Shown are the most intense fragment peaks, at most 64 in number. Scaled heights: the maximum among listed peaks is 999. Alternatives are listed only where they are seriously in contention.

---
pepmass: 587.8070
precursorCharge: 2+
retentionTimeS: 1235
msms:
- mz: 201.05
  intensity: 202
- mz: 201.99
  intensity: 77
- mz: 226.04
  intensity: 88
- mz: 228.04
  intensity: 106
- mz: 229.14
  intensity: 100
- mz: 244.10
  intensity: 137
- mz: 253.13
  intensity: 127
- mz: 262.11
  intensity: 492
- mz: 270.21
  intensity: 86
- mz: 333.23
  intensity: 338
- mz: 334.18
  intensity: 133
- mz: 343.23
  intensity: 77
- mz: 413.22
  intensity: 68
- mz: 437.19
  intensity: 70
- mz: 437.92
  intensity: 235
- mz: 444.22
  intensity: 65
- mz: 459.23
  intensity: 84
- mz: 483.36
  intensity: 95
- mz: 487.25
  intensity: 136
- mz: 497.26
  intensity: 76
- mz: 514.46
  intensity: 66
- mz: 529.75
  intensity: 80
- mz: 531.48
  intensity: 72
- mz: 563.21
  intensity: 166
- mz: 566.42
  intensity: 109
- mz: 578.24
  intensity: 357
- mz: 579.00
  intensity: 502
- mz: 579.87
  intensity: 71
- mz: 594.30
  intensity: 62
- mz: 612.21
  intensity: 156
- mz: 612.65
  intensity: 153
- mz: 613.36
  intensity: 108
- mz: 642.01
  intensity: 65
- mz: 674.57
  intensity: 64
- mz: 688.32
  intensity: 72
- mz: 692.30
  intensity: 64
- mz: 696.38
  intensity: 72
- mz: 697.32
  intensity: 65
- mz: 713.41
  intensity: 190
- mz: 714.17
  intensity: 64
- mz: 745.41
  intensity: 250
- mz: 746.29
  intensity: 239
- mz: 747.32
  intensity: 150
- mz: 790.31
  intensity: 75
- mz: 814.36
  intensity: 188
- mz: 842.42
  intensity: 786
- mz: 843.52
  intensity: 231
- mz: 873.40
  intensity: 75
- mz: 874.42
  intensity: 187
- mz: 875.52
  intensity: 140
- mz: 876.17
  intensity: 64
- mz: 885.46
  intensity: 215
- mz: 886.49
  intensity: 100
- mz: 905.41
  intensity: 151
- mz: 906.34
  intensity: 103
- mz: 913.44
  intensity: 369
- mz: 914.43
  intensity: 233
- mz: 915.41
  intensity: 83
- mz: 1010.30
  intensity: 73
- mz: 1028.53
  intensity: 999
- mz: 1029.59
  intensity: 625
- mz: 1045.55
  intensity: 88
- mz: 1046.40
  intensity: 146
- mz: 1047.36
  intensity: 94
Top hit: LRNVETEADK 99%
PTMs: none | Calculated monoisotopic mass: 1173.5990 Da | Error: +0.4 ppm | Bond coverage: 8 of 9 | From protein: ATP synthase subunit b, chloroplastic (atpF, P56759) | Position in protein: 85-94 | Organism: Arabidopsis thaliana | Neutral mass: 1173.599 Da
Peak annotations: y2 at 262.11, y3 at 333.23, y5 at 563.21, y6 at 692.30, y8 at 905.41, y9(2+) at 531.48, b2 at 270.21, b4 at 483.36, b5 at 612.21, b6 at 713.41, b7 at 842.42, b8 at 913.44, b9 at 1028.53, y2-H2O at 244.10, b2-NH3 at 253.13, b5-H2O at 594.30, b6-NH3 at 696.38, a8 at 885.46, precursor-H2O(2+) at 579.00, b7 M+1 at 843.52, y8 M+1 at 906.34, b8 M+1 at 914.43, b9 M+1 at 1029.59

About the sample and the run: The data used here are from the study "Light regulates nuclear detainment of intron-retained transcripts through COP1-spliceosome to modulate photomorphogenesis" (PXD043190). The biological material was derived from Arabidopsis thaliana. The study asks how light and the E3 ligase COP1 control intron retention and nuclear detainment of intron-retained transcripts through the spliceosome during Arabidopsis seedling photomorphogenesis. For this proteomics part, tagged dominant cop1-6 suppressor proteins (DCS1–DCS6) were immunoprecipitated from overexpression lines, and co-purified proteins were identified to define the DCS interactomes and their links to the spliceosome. Sample details: genotype: DCS5 overexpression (YFP tag); treatment: immunoprecipitation bait DCS5 (YFP tag). Cleavage enzyme: trypsin. The measurements used Orbitrap Fusion as the mass spectrometer and HCD for fragmentation. Fragment tolerance: 0.5 m/z.